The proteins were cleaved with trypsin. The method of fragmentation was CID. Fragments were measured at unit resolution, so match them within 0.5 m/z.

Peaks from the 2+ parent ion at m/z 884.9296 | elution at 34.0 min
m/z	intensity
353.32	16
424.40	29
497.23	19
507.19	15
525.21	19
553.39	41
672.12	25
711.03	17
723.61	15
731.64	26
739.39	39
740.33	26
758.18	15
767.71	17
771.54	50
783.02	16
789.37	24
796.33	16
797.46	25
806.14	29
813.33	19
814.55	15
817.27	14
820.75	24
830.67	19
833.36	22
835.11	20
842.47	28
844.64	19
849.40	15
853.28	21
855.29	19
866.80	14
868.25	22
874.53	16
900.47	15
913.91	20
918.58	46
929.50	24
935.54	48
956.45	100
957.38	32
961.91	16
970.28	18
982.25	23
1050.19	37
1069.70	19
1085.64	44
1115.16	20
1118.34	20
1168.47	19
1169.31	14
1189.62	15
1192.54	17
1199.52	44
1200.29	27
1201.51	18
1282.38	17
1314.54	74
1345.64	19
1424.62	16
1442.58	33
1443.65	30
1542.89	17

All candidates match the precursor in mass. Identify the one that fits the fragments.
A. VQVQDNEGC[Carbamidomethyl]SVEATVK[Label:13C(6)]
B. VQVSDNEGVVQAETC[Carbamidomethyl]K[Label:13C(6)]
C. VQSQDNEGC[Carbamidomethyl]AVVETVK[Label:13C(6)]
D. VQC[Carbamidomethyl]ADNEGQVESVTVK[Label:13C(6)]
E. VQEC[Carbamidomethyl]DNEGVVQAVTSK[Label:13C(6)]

Which one? A, VQVQDNEGC[Carbamidomethyl]SVEATVK[Label:13C(6)].

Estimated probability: 0.99
Matched peaks:
  353.32 y3
  424.40 y4
  553.39 y5
  739.39 y7
  956.45 y9
  1085.64 y10
  1199.52 y11
  1314.54 y12
  1442.58 y13
  771.54 y14^2
  813.33 b7
  1345.64 b12
  1424.62 y13-H2O
  796.33 b7-NH3
  853.28 b8-NH3
  957.38 y9 isotope
  1443.65 y13 isotope